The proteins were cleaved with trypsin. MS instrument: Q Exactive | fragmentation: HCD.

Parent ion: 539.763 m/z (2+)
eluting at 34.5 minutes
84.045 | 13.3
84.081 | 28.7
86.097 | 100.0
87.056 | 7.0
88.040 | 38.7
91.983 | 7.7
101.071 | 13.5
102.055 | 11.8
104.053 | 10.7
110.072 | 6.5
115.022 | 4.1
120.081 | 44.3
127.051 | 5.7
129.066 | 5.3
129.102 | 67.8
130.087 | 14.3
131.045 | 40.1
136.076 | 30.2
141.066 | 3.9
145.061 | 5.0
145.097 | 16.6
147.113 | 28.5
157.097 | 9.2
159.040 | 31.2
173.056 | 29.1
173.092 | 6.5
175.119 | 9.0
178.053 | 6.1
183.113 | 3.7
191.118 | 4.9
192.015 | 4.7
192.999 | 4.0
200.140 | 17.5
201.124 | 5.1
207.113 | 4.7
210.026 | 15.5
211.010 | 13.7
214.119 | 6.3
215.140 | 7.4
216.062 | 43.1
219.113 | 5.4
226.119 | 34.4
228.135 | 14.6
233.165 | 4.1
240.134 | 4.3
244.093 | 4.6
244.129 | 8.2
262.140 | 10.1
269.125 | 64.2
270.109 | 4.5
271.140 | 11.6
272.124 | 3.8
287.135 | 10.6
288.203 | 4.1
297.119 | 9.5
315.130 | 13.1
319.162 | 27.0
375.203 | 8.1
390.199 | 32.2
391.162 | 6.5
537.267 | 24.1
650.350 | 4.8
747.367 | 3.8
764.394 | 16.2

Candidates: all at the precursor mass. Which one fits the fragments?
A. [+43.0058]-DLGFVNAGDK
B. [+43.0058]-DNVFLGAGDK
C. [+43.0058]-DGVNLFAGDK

C: [+43.0058]-DGVNLFAGDK.

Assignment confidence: 0.85
Peak labels: 147.113: y1, 262.140: y2, 319.162: y3, 390.199: y4, 537.267: y5, 650.350: y6, 764.394: y7, 159.040: b1, 216.062: b2, 315.130: b3, 129.102: y1-H2O, 130.087: y1-NH3, 244.129: y2-H2O, 747.367: y7-NH3, 297.119: b3-H2O, 131.045: a1, 287.135: a3, 101.071: AG-CO internal, 129.066: AG internal, 145.061: GD-CO internal, 157.097: GV internal, 173.056: GD internal, 191.118: FA-CO internal, 200.140: NL-CO internal, 214.119: VN internal, 219.113: FA internal, 228.135: NL internal, 244.093: AGD internal, 271.140: GVN internal, 375.203: NLF internal, 391.162: FAGD internal, 84.081: imm. K-NH3, 86.097: imm. L/I, 87.056: imm. N, 88.040: imm. D, 120.081: imm. F